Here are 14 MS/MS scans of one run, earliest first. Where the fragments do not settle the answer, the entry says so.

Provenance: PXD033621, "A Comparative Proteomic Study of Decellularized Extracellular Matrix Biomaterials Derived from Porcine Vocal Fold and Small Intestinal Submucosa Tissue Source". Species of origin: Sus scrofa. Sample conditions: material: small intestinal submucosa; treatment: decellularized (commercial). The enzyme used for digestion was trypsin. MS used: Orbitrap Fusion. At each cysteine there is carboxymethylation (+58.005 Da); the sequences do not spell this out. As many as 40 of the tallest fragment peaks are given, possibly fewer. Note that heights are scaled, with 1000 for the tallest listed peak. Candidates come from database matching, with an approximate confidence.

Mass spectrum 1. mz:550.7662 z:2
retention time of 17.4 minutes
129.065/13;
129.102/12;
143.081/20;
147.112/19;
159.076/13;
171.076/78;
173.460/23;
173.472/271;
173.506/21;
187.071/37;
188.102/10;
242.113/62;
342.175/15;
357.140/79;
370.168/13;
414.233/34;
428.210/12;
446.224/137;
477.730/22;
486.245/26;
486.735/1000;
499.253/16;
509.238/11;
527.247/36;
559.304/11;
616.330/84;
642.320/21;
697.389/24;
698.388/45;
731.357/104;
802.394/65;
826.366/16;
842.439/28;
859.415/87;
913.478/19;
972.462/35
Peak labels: -
Candidate: no confident match

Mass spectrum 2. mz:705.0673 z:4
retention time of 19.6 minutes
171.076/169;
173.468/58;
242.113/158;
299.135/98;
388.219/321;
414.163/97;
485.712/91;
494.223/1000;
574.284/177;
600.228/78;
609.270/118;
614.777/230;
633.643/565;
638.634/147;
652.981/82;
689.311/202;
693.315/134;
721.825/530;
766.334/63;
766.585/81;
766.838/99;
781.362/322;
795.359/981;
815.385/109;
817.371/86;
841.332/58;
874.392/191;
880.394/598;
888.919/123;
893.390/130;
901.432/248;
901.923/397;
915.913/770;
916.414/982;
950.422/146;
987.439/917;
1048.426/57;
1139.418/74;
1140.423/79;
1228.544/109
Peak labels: -
Candidate: none found

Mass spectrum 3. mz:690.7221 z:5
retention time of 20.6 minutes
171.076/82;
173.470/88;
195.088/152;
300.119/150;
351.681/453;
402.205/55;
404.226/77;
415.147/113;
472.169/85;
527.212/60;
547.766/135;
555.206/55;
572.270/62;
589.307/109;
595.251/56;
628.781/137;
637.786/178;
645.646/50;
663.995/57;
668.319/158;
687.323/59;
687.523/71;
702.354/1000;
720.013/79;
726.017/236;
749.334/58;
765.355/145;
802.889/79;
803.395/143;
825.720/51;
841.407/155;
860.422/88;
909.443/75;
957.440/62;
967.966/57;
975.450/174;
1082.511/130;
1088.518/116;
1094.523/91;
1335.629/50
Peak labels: -
Candidate: unassigned

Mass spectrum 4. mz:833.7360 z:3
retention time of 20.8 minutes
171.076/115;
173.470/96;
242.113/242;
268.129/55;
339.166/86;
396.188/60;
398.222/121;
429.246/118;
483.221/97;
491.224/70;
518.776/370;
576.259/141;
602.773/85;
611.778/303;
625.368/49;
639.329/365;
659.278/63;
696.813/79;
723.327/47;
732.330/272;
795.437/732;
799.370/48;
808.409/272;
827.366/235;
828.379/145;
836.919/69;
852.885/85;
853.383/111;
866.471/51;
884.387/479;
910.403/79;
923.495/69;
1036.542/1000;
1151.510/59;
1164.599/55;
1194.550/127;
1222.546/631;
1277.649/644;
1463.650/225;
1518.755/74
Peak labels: -
Candidate: unidentified

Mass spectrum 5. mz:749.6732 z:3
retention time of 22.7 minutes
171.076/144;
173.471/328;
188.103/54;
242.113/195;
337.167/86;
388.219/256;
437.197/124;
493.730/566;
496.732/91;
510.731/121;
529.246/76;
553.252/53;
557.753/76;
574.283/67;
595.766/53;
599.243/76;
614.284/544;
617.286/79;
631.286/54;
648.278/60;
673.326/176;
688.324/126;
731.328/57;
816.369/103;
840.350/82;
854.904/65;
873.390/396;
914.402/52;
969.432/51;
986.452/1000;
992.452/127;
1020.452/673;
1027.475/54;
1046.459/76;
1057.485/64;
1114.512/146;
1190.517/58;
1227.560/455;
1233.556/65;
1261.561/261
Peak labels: -
Candidate: none found

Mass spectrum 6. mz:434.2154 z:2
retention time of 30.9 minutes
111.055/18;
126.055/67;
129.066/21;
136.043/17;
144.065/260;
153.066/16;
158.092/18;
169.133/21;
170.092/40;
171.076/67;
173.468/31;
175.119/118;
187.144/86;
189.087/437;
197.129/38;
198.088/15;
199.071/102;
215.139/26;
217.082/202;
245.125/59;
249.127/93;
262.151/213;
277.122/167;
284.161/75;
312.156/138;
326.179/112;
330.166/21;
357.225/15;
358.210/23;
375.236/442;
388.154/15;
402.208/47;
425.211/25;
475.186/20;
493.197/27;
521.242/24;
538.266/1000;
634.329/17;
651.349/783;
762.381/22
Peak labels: -
Candidate: unassigned

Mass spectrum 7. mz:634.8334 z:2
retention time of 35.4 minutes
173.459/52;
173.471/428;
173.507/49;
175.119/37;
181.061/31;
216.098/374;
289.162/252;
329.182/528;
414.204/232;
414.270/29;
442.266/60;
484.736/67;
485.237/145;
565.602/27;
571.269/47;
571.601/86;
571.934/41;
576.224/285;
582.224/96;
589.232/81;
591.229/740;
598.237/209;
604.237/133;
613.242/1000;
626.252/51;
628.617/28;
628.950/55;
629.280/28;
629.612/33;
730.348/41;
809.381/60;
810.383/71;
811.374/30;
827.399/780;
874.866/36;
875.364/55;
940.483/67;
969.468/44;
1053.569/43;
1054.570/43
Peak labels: -
Candidate: no confident match

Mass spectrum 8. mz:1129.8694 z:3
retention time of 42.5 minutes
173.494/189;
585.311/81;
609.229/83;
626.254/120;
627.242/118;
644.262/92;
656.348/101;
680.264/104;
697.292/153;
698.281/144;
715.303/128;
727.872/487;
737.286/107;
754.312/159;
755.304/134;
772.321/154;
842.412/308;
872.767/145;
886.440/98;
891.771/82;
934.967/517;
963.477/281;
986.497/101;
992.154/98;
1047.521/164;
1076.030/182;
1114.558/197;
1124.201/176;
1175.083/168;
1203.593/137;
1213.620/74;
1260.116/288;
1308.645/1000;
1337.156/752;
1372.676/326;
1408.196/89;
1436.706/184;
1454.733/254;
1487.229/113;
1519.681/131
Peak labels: -
Candidate: not identified

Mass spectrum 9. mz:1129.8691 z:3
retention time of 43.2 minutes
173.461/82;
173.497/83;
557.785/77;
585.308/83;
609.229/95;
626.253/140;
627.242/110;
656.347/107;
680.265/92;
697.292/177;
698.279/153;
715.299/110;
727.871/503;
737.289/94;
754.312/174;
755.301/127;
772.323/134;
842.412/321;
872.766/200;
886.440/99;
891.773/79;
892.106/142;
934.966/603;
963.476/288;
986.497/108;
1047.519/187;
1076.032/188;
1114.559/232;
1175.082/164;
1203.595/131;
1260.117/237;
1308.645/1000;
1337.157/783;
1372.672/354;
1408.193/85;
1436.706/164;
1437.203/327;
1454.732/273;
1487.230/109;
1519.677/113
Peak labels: -
Candidate: unidentified

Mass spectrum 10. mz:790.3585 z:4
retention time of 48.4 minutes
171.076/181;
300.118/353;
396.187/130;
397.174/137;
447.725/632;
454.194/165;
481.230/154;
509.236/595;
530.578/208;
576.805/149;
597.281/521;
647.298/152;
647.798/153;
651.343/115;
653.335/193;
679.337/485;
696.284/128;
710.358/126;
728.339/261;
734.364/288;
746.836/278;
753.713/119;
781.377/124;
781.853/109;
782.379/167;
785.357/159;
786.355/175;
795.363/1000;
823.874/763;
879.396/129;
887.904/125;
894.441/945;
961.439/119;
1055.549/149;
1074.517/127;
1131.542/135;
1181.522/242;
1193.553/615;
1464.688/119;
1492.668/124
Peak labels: -
Candidate: not identified

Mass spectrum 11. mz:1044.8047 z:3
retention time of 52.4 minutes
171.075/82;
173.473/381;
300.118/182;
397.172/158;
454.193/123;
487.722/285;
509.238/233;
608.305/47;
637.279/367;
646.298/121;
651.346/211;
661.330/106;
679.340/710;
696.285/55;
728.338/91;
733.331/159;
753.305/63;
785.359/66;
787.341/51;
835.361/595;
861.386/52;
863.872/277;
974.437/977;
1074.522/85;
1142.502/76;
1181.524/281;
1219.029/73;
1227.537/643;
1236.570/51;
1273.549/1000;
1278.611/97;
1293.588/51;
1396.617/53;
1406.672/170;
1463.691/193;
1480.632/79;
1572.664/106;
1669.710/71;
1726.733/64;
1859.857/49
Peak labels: -
Candidate: no reliable match

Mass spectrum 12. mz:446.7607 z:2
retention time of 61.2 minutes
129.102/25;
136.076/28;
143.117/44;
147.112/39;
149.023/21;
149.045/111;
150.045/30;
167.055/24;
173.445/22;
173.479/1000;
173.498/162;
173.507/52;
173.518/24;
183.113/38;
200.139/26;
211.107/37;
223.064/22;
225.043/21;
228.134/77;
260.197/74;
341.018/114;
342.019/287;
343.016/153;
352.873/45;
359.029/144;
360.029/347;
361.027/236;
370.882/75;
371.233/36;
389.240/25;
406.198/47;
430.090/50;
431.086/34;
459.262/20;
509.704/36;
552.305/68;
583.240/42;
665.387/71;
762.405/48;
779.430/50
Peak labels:
* 147.112 = y1 +K
* 260.197 = y2 +L
* 389.240 = y3 +E
* 552.305 = y4 +Y
* 665.387 = y5 +L
* 779.430 = y6 +N
* 228.134 = b2 +LN
* 129.102 = y1-H2O
* 371.233 = y3-H2O
* 762.405 = y6-NH3
* 211.107 = b2-NH3
* 200.139 = a2
* 136.076 = immonium Y
Candidate: LNLYELK
Match confidence: 95%
Calculated mass: 891.5066 Da
Organism: Sus scrofa

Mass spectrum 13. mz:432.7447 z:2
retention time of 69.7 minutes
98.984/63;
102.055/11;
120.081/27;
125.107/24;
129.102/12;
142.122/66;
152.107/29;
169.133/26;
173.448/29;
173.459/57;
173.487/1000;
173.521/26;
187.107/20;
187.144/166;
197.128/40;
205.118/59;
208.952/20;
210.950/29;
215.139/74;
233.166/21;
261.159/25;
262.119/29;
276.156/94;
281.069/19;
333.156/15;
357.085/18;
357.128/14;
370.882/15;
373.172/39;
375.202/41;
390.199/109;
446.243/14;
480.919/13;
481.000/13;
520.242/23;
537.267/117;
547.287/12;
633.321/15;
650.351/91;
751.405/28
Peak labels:
* 261.159 = y2 +NK
* 390.199 = y3 +E
* 650.351 = y5 +FL
* 751.405 = y6 +T
* 215.139 = b2 +LT
* 129.102 = y1-H2O
* 373.172 = y3-NH3
* 633.321 = y5-NH3
* 197.128 = b2-H2O
* 187.144 = a2
* 102.055 = immonium E
* 120.081 = immonium F
Candidate: LTFLENK
Match confidence: 50%
Runners-up: anything else [50%]

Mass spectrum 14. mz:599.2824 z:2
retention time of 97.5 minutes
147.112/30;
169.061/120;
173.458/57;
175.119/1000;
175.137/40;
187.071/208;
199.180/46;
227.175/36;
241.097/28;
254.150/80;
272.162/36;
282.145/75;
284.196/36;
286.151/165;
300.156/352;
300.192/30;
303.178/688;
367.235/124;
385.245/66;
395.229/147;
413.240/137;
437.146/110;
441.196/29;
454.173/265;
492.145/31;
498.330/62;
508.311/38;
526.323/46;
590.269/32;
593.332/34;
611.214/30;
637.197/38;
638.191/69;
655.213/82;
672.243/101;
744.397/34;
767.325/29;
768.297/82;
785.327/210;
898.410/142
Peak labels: -
Candidate: unidentified